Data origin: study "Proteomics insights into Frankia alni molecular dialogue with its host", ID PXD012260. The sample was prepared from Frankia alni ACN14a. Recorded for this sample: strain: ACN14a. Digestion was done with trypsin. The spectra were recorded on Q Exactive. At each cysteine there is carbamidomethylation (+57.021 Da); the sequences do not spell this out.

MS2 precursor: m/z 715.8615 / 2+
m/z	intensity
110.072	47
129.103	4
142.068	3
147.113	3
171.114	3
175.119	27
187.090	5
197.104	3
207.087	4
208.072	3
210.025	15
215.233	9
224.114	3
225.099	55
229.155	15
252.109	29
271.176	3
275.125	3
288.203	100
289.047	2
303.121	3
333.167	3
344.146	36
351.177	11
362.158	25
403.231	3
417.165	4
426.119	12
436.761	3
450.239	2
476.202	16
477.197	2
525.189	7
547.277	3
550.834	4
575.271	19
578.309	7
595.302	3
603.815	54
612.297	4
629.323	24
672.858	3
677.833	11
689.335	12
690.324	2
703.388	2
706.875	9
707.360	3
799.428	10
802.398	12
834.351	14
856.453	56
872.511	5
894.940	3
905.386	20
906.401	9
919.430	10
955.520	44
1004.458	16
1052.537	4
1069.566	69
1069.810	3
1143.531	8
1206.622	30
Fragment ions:
y_1 +R: 175.119
y_2 +L: 288.203
y_3 +D: 403.231
y_5 +PE: 629.323
y_7 +GL: 799.428
y_8 +G: 856.453
y_9 +V: 955.520
y_10 +N: 1069.566
y_11 +H: 1206.622
y_11++: 603.815
b_2 +SH: 225.099
b_3 +H: 362.158
b_4 +N: 476.202
b_5 +V: 575.271
b_8 +GGL: 802.398
b_11 +PED: 1143.531
y_2-NH3: 271.176
y_5-NH3: 612.297
y_10-NH3: 1052.537
y_11-NH3++: 595.302
b_2-H2O: 207.087
b_3-H2O: 344.146
a_2: 197.104
a_5: 547.277
internal GL: 171.114
internal HN-CO: 224.114
internal HN: 252.109
internal HH: 275.125
internal HNV: 351.177
Imm-H: 110.072
Best candidate: SHHNVGGLPEDLR
ID confidence: 99%
Modifications: none
Elemental formula: C60H95N21O20
Calculated monoisotopic mass: 1429.7062 Da
Precursor error: +1.6 ppm
Intensity explained: 75%
Cleavages seen: 9 of 12
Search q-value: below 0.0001
Protein match: GMP synthase [glutamine-hydrolyzing] (guaA, Q0RRK6)
Precursor neutral mass: 1429.708 Da
Residues the ladder does not order: S1-H2, G7-L8, P9-E10